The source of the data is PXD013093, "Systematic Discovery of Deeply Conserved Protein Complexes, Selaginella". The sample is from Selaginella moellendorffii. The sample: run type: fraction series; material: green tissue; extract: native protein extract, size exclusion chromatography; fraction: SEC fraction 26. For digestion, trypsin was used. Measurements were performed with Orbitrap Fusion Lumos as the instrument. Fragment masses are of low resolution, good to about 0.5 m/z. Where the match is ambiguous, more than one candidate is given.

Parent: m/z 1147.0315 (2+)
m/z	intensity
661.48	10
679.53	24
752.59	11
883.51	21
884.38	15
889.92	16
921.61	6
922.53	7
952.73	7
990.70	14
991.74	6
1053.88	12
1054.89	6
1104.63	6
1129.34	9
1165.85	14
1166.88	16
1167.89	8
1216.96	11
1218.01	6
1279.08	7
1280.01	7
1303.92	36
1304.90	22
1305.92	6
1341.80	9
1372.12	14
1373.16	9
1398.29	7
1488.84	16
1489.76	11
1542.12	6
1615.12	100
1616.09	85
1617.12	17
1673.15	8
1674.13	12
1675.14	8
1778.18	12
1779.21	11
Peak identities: 752.59 y6, 952.73 y8, 1053.88 y9, 1216.96 y10, 1303.92 y11, 1615.12 y14, 1778.18 y15, 679.53 b6, 990.70 b9, 1341.80 b12, 1542.12 b14, 661.48 b6-H2O, 991.74 b9 iso1, 1054.89 y9 iso1, 1218.01 y10 iso1, 1304.90 y11 iso1, 1616.09 y14 iso1, 1779.21 y15 iso1
Potential peptides:
1. DTGELYPDVSYTTVDAYLDR - 0.90
Mods: none
Monoisotopic mass: 2292.0434 Da
Precursor mass error: +2.2 ppm
Intensity explained: 62%
Backbone bonds with an ion: 7 of 19
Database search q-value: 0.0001
Order taken from the database: D1-L5, P7-V9, T13-V14, D15-R20